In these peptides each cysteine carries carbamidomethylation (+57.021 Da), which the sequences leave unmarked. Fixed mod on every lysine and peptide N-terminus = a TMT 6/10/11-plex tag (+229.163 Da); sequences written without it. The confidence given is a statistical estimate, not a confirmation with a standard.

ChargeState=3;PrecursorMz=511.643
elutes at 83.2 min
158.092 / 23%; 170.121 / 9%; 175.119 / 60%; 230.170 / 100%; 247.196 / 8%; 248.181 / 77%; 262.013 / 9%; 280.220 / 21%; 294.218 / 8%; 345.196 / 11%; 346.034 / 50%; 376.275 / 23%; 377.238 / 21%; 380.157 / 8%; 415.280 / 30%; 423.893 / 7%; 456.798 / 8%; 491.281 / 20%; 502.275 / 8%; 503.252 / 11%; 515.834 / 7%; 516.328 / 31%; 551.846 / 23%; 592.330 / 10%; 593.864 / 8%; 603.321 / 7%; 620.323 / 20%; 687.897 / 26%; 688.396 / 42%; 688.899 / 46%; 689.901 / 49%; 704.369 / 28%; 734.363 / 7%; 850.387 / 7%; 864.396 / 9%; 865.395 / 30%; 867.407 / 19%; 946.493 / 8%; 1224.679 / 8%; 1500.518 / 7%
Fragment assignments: 175.119 is y1, 502.275 is y4, 603.321 is y5, 704.369 is y6, 946.493 is y8, 294.218 is b1 2+, 415.280 is b3 2+, 516.328 is b5 2+, 551.846 is b6 2+, 158.092 is y1-NH3, 456.798 is b4-H2O 2+, 230.170 is whole tag
Possible sequences: {"KLETTAQQR": "99%"}
Chemical formula: C60[13C]8H119N17[15N]2O20; Cleavages seen: 6 of 8; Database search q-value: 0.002; Organism: Homo sapiens

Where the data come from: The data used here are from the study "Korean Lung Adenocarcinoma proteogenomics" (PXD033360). The sample originates from Homo sapiens. Conditions of this sample: material: lung tissue; clinical group: never-smoker lung adenocarcinoma without EGFR or ALK alteration; extract: tryptic peptides, high-pH reversed-phase fraction, global proteome; fraction: 8. Proteolytic enzyme: trypsin. Recorded with HCD fragmentation (instrument: Q Exactive).